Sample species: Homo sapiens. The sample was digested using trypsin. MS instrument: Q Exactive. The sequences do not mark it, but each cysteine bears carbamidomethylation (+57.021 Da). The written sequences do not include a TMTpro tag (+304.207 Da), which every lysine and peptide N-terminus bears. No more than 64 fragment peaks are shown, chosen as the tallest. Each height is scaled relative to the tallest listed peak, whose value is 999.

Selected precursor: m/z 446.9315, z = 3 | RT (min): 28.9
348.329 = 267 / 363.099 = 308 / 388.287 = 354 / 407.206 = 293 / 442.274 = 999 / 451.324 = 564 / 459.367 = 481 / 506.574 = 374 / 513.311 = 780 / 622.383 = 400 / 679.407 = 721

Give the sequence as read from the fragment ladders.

The precursor ion (m/z 446.9315, charge 3+) has a neutral mass of 1337.773 Da.

y ladder (C-terminus first), start = water + proton (19.018):
y1 451.324: +432.306 = K(+304.21)
y3 622.383: +171.059 = possibly G + N (order not shown)
y4 679.407: +57.024 = G
Step from the final y ion to the whole peptide (MH+): 659.37 = residues left unassigned

b series, read from the N-terminus, starting from a proton (1.007):
b1 442.274: +441.267 = H with the terminal +304.21
b2 513.311: +71.037 = A

Given the precursor mass, the b ion at 513.311 and the y ion at 679.407 break bonds that are 147.07 apart: F

These singly charged ions give only part of the sequence: HAFG<gap 171.059>K.

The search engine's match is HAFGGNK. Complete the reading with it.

171.059 Da is GN, whose residues add up to 171.064.
Total: 1337.770 Da calculated, 1337.773 Da from the precursor.

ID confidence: very strong
Marked peaks: b1 442.274; b2 513.311; y4 679.407; y1 451.324; y3 622.383